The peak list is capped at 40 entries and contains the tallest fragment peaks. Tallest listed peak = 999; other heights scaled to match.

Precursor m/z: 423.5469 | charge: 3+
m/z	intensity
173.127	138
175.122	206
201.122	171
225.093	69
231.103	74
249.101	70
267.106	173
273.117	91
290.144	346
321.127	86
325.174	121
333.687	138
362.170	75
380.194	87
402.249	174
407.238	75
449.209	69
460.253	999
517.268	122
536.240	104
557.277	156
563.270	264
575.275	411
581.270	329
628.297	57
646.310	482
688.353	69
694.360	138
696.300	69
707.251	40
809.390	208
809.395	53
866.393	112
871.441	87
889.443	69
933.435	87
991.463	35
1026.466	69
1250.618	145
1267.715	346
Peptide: IEHSNLDGLDR, 0.99
Modified residues: none
Monoisotopic mass: 1267.6157 Da
Mass error: +2.5 ppm
Matched intensity: 51%
Backbone bonds with an ion: 7 of 10
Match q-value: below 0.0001
Measured neutral mass: 1267.619 Da
Peak labels: y1 at 175.122, y2-NH3 at 273.117, y2 at 290.144, b3 at 380.194, b4-H2O at 449.209, y4 at 460.253, y5-H2O at 557.277, y5 at 575.275, b5 at 581.270, y6 at 688.353, b6 at 694.360, b7 at 809.390, b8 at 866.393, y8-H2O at 871.441, y8 at 889.443

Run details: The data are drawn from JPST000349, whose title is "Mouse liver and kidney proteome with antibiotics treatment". The sample derives from Mus musculus. Sample details: material: kidney. Cleavage enzyme: trypsin. Which instrument? TripleTOF 5600.